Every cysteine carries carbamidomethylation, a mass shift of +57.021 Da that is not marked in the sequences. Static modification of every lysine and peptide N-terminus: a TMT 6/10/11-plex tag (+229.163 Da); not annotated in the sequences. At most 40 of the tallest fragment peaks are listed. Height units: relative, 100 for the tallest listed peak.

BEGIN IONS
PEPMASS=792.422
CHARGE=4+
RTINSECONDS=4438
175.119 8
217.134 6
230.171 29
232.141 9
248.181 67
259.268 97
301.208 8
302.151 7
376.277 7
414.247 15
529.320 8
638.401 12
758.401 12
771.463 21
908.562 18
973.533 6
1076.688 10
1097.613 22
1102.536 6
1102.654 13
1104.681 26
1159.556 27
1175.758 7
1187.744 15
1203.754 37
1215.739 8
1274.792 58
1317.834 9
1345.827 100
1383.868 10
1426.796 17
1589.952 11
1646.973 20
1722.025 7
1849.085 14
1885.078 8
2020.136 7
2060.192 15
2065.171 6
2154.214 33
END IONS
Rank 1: YSAKPVVAAPFGM(ox)TLGGGTEACLPAAR
Probability correct: 0.90
Close rivals: none
Modifications: oxidation on M13
Backbone bonds with an ion: 12 of 26
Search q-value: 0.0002
Protein match: Probable 3-hydroxyacyl-CoA dehydrogenase (fadN, O32178)
Location: 570-596
Protein's organism: Bacillus subtilis
Residues whose order the peaks leave open: Y1-K4, P5-V6, P10-F11, M13-L15, G17-E20, A21-L23, P24-A26
Explained peaks:
m/z 175.12: y1
m/z 230.17: tag ion
m/z 302.15: PFG internal
m/z 414.25: y4
m/z 758.40: y7
m/z 908.56: b4
m/z 1076.69: a6
m/z 1102.54: y11
m/z 1104.68: b6
m/z 1159.56: y12
m/z 1175.76: a7
m/z 1203.75: b7
m/z 1274.79: b8
m/z 1317.83: a9
m/z 1345.83: b9
m/z 1589.95: b11
m/z 1646.97: b12
m/z 2065.17: b16

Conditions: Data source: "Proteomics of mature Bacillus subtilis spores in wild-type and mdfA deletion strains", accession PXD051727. Source organism: Bacillus subtilis PY79. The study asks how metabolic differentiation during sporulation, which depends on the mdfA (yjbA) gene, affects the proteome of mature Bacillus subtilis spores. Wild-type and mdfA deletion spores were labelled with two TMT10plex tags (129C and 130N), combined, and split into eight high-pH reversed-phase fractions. Experimental condition: strain: PY79; material: mature spores; extract: high pH reversed-phase peptide fraction; fraction: 7. Cleaved with trypsin. The experiment used Orbitrap Fusion as its mass spectrometer.